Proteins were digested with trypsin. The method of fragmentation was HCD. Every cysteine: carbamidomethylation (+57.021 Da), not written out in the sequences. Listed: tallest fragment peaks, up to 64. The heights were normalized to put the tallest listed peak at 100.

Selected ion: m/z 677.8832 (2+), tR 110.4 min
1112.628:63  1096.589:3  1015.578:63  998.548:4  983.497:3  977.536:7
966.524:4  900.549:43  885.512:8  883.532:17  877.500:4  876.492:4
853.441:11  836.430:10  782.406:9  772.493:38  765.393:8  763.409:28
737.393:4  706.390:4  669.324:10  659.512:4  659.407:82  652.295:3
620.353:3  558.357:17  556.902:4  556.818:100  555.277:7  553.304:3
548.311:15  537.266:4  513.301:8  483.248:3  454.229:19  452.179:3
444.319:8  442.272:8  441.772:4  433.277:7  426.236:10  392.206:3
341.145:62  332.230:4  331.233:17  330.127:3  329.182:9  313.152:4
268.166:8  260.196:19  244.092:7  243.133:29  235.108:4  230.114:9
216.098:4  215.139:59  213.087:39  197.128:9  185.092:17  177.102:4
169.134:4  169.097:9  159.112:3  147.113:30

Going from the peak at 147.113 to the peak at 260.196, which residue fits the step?
Here the gap is 113.083, a match for leucine or isoleucine (L/I) with its residue mass of 113.084.

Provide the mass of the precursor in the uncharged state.
1353.752 Da, where the mass equals 2 times (m/z − 1.00728).

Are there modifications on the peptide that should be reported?
No modification to report.

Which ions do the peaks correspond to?
y10^2	556.82
y6	659.41
y10	1112.63
y9	1015.58
int PDQ	341.15
a2	215.14
y8	900.55
int PD	213.09
y7	772.49
y1	147.11
b2	243.13
y2	260.20
int PDQI	454.23
y5	558.36
y3	331.23
int PD-28	185.09
int PDQITN	669.32
int ITN	329.18
y4	444.32
int PDQIT	555.28
int DQ	244.09
y8-18^2	441.77
int TN	216.10
y9-17	998.55

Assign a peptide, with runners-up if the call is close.
LEPDQITNLALK
Chance of being right: 0.99
Other possibilities: none found